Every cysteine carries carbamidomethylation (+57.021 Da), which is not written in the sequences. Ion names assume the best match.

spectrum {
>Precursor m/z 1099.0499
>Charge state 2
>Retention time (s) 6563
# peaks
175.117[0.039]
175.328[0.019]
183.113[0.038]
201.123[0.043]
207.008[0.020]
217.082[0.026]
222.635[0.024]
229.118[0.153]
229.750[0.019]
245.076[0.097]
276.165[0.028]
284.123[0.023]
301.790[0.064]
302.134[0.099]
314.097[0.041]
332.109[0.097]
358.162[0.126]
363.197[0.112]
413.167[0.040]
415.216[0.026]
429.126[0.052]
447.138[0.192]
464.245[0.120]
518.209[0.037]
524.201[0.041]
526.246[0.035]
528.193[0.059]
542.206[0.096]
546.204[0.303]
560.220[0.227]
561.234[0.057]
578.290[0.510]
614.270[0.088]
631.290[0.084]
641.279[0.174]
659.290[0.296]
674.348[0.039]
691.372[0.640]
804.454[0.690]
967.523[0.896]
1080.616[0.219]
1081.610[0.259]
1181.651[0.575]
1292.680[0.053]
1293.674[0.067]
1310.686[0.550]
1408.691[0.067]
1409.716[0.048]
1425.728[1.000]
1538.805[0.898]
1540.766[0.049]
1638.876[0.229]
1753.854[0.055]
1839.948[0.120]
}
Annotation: 175.117 is y1 | 201.123 is a2 | 217.082 is internal-ES | 229.118 is b2 | 245.076 is internal-DE | 276.165 is y2 | 284.123 is internal-SDV-18 | 302.134 is internal-SDV | 314.097 is internal-DES-18 | 332.109 is internal-DES | 358.162 is b3 | 363.197 is y3 | 415.216 is internal-SDVL | 447.138 is internal-DESD | 464.245 is y4 | 542.206 is b5-18 | 560.220 is b5 | 578.290 is y5 | 631.290 is a6 | 641.279 is b6-18 | 659.290 is b6 | 674.348 is y6-17 | 691.372 is y6 | 804.454 is y7 | 967.523 is y8 | 1080.616 is y9 | 1181.651 is y10 | 1292.680 is y11-18 | 1293.674 is y11-17 | 1310.686 is y11 | 1408.691 is y12-17 | 1425.728 is y12 | 1538.805 is y13 | 1839.948 is y16
Ranking: {"IDESDVLDETLYLLNTSTR": "99%"}
Modified residues: none
Elemental formula: C94H153N23O37
Precursor error: +2.5 ppm
Share of listed intensity explained: 85%
Bonds covered: 16 of 18
Protein match: Uncharacterized protein (SMACR_01306, A0A8S8ZXV2)
Residues: 223-241
Observed mass: 2196.085 Da
Order not shown by the fragments: I1-D2, S4-D5

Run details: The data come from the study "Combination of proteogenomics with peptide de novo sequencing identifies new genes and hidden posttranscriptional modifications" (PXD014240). The origin of the sample is Sordaria macrospora. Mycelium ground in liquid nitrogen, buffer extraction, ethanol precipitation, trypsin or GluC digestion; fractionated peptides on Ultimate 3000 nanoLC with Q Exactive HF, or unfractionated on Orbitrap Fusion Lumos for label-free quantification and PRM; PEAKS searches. Conditions of this sample: strain: R19027 (wild type); genotype: wild type; genome: PRJNA391581; material: mycelium; time: 7 days; medium: BMM liquid medium; method: trypsin digestion, pH 8. Digestion enzyme: trypsin.